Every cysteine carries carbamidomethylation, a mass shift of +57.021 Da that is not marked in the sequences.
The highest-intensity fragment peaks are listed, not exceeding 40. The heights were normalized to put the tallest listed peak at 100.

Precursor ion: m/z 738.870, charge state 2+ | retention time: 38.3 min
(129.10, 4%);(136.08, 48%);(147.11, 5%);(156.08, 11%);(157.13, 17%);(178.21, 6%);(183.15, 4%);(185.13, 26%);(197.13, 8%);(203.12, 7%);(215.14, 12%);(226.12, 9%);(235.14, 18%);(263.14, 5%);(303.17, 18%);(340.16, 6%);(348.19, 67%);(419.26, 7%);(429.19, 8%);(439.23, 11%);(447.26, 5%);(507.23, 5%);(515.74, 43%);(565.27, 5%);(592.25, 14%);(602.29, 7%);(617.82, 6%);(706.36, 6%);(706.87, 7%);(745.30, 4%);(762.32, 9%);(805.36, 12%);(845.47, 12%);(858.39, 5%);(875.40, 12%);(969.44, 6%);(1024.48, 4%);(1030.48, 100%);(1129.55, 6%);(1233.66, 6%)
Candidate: AIYVPQNVYCIH, very high, 99%
PTMs: only the fixed ones
Elemental formula: C68H101N17O18S
Share of listed intensity explained: 78%
Bond coverage: 7 of 11
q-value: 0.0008
Measured neutral mass: 1475.725 Da
Cleavage: one end was not made by the enzyme
Explained peaks:
ion	m/z
Y immonium	136.08
y1	156.08
a2	157.13
b2	185.13
int(VP)	197.13
int(PQ)	226.12
int(YV-CO)	235.14
int(YV)	263.14
int(PQN)	340.16
b3	348.19
a4	419.26
y3	429.19
int(VPQN)	439.23
b4	447.26
y8-NH3++	507.23
y8++	515.74
y9++	565.27
y4	592.25
int(PQNVY)	602.29
int(PQNVYC)	762.32
y6	805.36
y8	1030.48
y9	1129.55

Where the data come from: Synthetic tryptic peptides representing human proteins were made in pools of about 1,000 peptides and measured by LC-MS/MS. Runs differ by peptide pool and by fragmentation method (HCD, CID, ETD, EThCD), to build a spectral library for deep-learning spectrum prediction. Sample conditions: run type: standard; material: synthetic tryptic peptide pool. Fragmentation was carried out by HCD, with Orbitrap Fusion ETD as the instrument. These are synthetic peptides, not a digest.